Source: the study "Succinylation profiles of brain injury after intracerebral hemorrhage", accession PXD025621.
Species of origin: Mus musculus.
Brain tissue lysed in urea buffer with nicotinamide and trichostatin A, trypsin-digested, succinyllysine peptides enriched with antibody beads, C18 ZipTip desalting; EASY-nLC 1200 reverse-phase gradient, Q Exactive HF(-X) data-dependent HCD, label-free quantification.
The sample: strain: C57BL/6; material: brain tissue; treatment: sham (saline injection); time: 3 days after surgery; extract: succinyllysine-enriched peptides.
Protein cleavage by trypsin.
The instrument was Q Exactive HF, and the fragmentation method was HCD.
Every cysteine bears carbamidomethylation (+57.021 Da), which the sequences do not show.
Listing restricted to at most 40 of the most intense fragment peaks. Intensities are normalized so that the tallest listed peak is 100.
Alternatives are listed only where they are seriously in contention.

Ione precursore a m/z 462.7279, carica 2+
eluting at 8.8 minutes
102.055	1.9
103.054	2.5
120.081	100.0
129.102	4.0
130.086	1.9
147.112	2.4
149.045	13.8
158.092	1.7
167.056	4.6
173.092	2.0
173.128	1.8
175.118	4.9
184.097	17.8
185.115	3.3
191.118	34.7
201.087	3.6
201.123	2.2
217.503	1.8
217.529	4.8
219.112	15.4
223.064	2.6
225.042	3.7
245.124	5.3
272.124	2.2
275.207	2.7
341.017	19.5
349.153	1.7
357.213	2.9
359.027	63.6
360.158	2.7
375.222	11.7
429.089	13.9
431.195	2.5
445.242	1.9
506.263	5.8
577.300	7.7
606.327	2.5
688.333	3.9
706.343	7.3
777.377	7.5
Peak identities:
ion	m/z
y1	147.11
y2	375.22
y3	506.26
y4	577.30
y5	706.34
y6	777.38
b2	219.11
y1-H2O	129.10
y1-NH3	130.09
y2-H2O	357.21
y5-H2O	688.33
a2	191.12
int AE-CO	173.09
int AE	201.09
int AEA	272.12
int MK(+100.02)	360.16
int AMK(+100.02)	431.20
E immonium	102.06
F immonium	120.08
Suggested sequence: FAEAMK(+100.02)K (0.99)
Mods: succinylation on K6; Formula: C41H65N9O13S; Precursor mass error: -1.1 ppm; Bonds covered: 6 of 6